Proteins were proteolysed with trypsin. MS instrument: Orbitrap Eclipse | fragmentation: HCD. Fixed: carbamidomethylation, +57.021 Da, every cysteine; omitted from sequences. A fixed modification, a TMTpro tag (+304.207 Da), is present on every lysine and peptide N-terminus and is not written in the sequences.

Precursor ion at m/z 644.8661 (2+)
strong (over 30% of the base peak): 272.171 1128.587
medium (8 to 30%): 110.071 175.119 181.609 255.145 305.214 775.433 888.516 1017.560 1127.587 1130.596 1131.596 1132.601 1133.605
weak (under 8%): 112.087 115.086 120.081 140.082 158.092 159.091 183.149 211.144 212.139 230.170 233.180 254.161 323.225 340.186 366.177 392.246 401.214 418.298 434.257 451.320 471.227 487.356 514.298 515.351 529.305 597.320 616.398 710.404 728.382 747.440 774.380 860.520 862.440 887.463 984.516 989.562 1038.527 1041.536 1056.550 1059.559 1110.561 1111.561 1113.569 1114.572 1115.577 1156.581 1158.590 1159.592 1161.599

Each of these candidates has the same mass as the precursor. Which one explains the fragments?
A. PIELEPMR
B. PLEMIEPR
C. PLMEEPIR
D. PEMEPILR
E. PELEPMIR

B
Looking at matched b and y ions, we get 4 for A, 10 for B, 6 for C, 2 for D and 2 for E.

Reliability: 99%
Fragment ions: 272.17 y2, 775.43 b4, 175.12 y1, 255.15 y2-NH3, 305.21 cleaved tag, 1017.56 b6, 888.52 b5, 515.35 b2, 158.09 y1-NH3, 487.36 a2, 616.40 a3, 340.19 int. IEP, 747.44 a4, 254.16 y2-H2O, 514.30 y4, 471.23 int. MIEP, 401.21 y3, 774.38 y6, 887.46 y7, 860.52 a5, 989.56 a6, 112.09 imm R-NH3